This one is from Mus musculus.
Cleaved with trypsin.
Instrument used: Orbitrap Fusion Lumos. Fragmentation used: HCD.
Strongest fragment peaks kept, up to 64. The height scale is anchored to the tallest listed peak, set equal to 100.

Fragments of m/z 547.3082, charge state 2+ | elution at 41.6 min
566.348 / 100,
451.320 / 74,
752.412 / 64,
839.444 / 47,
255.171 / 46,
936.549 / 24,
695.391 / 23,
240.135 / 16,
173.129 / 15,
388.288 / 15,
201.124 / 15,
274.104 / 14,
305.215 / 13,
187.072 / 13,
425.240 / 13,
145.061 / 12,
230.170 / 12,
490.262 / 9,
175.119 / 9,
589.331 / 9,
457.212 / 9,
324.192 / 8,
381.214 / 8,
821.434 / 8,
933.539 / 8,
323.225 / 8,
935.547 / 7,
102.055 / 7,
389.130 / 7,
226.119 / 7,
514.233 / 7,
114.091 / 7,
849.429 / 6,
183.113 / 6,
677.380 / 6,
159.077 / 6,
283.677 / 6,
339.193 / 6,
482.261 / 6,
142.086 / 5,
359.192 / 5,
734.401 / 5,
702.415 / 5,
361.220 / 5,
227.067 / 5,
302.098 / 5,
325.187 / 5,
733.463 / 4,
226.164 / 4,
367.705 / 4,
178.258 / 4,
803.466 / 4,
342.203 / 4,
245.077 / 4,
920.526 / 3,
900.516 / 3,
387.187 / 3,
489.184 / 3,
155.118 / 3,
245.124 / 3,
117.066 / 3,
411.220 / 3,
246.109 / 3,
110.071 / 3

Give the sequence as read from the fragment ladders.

Given a precursor m/z of 547.3082 and a charge of 2+, the neutral mass equals 1092.602 Da.

y ions, from the C-terminus, starting at water plus a proton (19.018):
y1 451.320: +432.302 = K(+304.21)
y2 566.348: +115.028 = D
y3 695.391: +129.043 = E
y4 752.412: +57.021 = G
y5 839.444: +87.032 = S
What is left from the last y ion to MH+: 254.17 = residues not identified by this step

For the b series, read from the N-terminus and start from a proton (1.007):
b1 142.086: +141.079 = V with the terminal +42.01
b2 255.171: +113.085 = L/I
b3 342.203: +87.032 = S

Calculated mass 1092.599 Da; matched peptide (+42.01)-VLSGEDK(+304.21). Note that the steps do not separate L from I.

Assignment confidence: 99%
Peaks accounted for:
451.32 y1+
566.35 y2+
695.39 y3+
752.41 y4+
839.44 y5+
142.09 b1+
255.17 b2+
342.20 b3+
677.38 y3-H2O+
734.40 y4-H2O+
367.71 y4-H2O++
821.43 y5-H2O+
411.22 y5-H2O++
324.19 b3-H2O+
381.21 b4-H2O+
114.09 a1+
117.07 internal-SG-CO
145.06 internal-SG
159.08 internal-GE-CO
173.13 internal-LS-CO
183.11 internal-LS-H2O
187.07 internal-GE
201.12 internal-LS
227.07 internal-ED-H2O
245.08 internal-ED
274.10 internal-SGE
302.10 internal-GED
387.19 internal-LSGE
389.13 internal-SGED
102.06 imm E
305.22 cleaved tag